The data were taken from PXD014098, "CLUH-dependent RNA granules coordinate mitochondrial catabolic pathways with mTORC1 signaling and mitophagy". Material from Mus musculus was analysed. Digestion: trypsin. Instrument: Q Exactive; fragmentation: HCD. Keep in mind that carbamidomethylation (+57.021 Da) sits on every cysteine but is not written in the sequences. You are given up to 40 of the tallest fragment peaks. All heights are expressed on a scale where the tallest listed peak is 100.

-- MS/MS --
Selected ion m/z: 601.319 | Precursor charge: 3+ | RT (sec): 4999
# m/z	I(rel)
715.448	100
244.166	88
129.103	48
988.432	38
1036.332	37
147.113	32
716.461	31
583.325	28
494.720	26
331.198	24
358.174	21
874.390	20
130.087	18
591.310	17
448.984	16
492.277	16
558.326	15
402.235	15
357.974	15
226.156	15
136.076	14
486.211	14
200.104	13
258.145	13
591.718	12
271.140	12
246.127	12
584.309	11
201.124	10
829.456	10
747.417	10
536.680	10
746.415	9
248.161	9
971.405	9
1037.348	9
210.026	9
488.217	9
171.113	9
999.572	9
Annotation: 129.10 -> y_1-H2O, 130.09 -> y_1-NH3, 147.11 -> y_1, 246.13 -> a_2, 486.21 -> b_8-NH3 2+, 494.72 -> b_8 2+, 715.45 -> y_6, 874.39 -> b_7, 971.41 -> b_8-NH3, 988.43 -> b_8
Top hit: CLHTFTNNVIAERVK (probable, 90%)
Modified residues: only the fixed ones; Elemental formula: C78H128N24O23S; Matched intensity: 38%; Bond coverage: 4 of 14; Residues the ladder does not order: C1-N7, I10-V14